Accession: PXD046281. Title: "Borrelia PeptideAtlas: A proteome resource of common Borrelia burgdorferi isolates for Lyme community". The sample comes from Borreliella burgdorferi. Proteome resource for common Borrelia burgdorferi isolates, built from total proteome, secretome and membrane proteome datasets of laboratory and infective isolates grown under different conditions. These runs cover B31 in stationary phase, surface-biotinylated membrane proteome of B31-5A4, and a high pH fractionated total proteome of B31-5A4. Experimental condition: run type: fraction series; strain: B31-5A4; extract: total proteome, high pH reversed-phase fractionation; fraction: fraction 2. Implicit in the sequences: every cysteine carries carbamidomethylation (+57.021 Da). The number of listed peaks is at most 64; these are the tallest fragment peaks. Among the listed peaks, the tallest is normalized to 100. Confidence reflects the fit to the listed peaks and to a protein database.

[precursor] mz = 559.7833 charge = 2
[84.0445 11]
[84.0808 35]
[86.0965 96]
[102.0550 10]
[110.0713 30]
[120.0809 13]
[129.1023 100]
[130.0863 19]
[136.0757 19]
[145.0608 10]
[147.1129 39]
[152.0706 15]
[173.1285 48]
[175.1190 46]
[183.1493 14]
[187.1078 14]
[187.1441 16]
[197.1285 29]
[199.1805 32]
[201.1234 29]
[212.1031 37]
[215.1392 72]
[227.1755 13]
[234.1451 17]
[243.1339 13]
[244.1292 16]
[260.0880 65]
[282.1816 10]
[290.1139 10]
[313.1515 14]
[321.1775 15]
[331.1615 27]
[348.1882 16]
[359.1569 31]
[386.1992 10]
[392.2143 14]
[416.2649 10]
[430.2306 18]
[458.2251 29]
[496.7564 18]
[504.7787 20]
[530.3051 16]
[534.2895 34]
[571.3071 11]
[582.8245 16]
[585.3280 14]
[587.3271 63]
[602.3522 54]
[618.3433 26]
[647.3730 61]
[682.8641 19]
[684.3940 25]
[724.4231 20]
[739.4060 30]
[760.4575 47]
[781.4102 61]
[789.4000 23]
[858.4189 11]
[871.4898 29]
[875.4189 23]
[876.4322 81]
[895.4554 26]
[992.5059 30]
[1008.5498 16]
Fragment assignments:
84.0445: immonium E-H2O
86.0965: immonium L/I
102.0550: a1
175.1190: y1
215.1392: a2
243.1339: b2
416.2649: y3
530.3051: y4
587.3271: y5
789.4000: y6
858.4189: y7-H2O
876.4322: y7
Peptide: EISW(ox)GNQIR (99%)
PTMs: oxidation on W4; Elemental formula: C48H75N15O16; Error: +0.4 ppm; Cleavages seen: 6 of 8; Order not shown by the fragments: E1-I2, Q7-I8